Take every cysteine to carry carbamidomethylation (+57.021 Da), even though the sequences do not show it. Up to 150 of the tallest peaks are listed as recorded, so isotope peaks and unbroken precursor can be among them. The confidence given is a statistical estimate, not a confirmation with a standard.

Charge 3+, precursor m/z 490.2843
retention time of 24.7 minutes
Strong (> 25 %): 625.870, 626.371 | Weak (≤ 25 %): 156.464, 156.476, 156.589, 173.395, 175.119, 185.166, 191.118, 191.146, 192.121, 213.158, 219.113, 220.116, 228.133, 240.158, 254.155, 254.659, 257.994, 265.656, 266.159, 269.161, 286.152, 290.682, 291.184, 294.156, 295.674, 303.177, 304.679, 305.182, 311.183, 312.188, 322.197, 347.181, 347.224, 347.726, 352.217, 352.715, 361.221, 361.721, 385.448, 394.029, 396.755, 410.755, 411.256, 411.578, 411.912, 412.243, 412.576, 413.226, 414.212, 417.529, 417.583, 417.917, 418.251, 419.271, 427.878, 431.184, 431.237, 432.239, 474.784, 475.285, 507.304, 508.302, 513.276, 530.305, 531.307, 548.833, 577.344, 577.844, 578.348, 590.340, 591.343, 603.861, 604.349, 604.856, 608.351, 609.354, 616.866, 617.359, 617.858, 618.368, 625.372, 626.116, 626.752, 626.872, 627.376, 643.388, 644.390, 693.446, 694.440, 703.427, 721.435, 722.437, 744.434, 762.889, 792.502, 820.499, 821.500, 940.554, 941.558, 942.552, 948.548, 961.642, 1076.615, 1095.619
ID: AFPGRPVTIVQQR - almost certain
PTMs: none; Error: +0.0 ppm; Share of listed intensity explained: 88%; Backbone bonds with an ion: 10 of 12; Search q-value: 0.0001; Protein: Baseplate J-like protein (FEAC_09190, A0A0D8FY67); Observed mass: 1467.831 Da
Fragment assignments:
175.119: y1
185.166: internal IV-28
191.118: a2
192.121: a2 13C
213.158: internal IV
219.113: b2
220.116: b2 13C
228.133: internal VQ
265.656: y4^2
266.159: y4^2 13C
286.152: y2-17
303.177: y2
311.183: internal PGR
312.188: internal PGR 13C
322.197: y5^2
413.226: y3-18
414.212: y3-17
417.583: y11^3
417.917: y11^3 13C
418.251: y11^3 13C2
431.237: y3
432.239: y3 13C
507.304: internal PGRPV
513.276: y4-17
530.305: y4
531.307: y4 13C
548.833: y9^2
577.344: y10^2
577.844: y10^2 13C
578.348: y10^2 13C2
608.351: internal PGRPVT
609.354: internal PGRPVT 13C
616.866: y11-18^2
617.359: y11-17^2
617.858: y11-17^2 13C
625.870: y11^2
626.371: y11^2 13C
626.872: y11^2 13C2
627.376: y11^2 13C3
643.388: y5
644.390: y5 13C
744.434: y6
940.554: y8
941.558: y8 13C

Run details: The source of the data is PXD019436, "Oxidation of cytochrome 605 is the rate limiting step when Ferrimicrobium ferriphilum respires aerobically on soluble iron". This one is from Ferrimicrobium acidiphilum DSM 19497. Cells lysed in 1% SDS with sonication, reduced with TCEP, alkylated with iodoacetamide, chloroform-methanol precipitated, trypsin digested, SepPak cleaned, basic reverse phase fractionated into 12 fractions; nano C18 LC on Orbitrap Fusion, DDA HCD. Conditions of this sample: run type: fraction series; strain: DSM 19497; material: cells; fraction: basic reverse phase fraction 11. enzyme=trypsin. The spectra come from Orbitrap Fusion, and fragmentation was by HCD.